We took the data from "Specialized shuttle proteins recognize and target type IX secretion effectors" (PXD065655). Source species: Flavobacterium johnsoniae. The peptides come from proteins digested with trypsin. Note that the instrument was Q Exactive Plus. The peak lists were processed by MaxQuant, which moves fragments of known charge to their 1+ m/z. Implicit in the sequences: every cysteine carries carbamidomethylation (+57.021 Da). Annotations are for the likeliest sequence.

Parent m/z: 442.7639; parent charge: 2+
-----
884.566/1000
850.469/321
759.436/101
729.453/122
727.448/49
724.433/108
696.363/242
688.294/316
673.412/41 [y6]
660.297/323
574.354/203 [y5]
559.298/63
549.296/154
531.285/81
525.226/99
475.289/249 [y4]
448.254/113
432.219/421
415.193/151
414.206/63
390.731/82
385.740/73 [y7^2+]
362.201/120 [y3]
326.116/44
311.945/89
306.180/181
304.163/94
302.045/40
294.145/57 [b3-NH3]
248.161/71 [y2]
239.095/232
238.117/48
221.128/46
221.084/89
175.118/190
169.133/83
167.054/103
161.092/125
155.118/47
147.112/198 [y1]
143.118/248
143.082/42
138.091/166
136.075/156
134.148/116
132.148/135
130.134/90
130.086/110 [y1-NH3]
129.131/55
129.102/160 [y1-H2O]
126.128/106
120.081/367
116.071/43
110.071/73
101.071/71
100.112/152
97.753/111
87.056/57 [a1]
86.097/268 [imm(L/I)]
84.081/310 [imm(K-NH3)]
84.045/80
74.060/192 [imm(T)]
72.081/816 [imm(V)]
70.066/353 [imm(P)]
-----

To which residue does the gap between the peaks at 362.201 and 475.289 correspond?
That is a gap of 113.088, so it matches leucine or isoleucine (L/I) (residue mass 113.084).

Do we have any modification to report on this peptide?
The answer is no.

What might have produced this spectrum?
NPVVLNTK, almost certain, 99%

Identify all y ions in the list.
y1, y2, y3, y4, y5, y6 and y7.

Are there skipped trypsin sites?
None present.

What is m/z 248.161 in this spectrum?
For m/z 248.161, the assignment is y2: the last 2 residues (TK), charge 1+.